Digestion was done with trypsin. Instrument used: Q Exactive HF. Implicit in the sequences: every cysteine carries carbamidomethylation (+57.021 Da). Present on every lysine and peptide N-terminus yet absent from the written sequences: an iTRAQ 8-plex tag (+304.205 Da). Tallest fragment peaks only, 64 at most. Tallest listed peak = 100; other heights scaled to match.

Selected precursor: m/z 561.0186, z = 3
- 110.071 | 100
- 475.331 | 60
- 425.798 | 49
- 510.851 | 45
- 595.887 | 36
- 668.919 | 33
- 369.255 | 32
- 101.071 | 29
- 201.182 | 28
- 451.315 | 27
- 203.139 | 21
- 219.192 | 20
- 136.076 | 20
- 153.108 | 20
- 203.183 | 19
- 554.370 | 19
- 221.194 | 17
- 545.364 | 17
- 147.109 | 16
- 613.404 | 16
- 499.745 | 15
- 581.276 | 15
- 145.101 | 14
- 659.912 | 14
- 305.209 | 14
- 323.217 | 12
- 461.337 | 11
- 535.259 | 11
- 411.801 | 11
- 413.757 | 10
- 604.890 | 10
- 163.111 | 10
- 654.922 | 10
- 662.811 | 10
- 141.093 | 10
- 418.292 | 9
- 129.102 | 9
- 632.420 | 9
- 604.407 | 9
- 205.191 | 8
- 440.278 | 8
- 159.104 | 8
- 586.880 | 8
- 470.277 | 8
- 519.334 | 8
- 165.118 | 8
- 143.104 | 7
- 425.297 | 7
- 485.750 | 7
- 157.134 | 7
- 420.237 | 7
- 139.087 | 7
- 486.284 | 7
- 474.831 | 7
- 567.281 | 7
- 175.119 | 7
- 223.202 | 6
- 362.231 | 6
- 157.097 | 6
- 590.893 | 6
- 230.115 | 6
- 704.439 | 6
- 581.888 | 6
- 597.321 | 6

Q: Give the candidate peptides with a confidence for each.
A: KLVASTQAALA
How sure: 99%

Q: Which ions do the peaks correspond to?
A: 101.071 [imm. Q]; 203.139 [y2]; 305.209 [tag ion]; 369.255 [b1(2+)]; 425.798 [b2(2+)]; 475.331 [b3(2+)]; 510.851 [b4(2+)]; 545.364 [b5-H2O(2+)]; 554.370 [b5(2+)]; 595.887 [b6-H2O(2+)]; 604.890 [b6(2+)]; 659.912 [b7-H2O(2+)]; 668.919 [b7(2+)]; 704.439 [b8(2+)]

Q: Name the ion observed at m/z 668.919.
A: m/z 668.919 corresponds to b7(2+), i.e. the first 7 residues (KLVASTQ), charge 2+.

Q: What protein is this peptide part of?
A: Albumin (Fragments) (ALB, P85295), residues 80 to 90; number of other genes with the same peptide: 2.